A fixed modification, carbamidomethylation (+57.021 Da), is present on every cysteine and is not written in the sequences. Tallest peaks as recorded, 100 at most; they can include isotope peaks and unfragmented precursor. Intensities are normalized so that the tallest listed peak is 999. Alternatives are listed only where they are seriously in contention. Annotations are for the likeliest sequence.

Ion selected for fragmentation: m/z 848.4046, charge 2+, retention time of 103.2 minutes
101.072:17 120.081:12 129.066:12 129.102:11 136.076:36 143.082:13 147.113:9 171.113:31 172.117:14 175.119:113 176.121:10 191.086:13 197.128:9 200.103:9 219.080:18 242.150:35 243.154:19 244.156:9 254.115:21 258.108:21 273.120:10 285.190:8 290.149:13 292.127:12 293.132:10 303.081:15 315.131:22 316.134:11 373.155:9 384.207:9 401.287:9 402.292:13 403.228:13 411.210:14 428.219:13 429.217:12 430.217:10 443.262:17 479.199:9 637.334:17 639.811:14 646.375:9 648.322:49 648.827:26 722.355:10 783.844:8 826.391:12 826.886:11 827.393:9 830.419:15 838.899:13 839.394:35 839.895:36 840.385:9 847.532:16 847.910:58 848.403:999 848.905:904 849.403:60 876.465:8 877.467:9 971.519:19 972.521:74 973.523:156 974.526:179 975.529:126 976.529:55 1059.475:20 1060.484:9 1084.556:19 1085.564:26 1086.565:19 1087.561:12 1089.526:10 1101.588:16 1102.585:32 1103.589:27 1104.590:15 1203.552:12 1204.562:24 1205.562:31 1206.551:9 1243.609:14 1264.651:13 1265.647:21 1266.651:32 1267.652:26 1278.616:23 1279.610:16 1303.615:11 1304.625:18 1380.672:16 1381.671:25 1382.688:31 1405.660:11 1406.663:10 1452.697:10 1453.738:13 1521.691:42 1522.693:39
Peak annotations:
mz,ion
101.07,immonium Q
120.08,immonium F
136.08,immonium Y
175.12,y1
176.12,y1 M+1
254.12,b2-H2O
273.12,y2-NH3
290.15,y2
637.33,y5
639.81,y10-NH3^2
648.32,y10^2
648.83,y10^2 M+1
839.39,prec-H2O^2
839.90,prec-H2O^2 M+1
848.40,prec^2
848.91,prec^2 M+1
849.40,prec^2 M+2
1059.48,b8
1060.48,b8 M+1
1243.61,b10
1278.62,y10-NH3
1279.61,y10-NH3 M+1
1521.69,b12
1522.69,b12 M+1
Hits: {"(+42.01)-TQEPFREELAYDR": "firm"}
Mods: acetylation on the N-terminus
Calculated monoisotopic mass: 1694.7900 Da
Precursor mass error: +2.7 ppm
Explained intensity: 60%
Backbone bonds with an ion: 5 of 12
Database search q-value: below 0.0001
Species: Homo sapiens
Residues the ladder does not order: T1-E3, P4-E8, L9-A10

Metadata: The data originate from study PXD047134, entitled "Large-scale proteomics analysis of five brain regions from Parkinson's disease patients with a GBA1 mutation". Organism of origin: Homo sapiens. Proteins were proteolysed with trypsin. The spectra come from Q Exactive HF, and fragmentation was by HCD.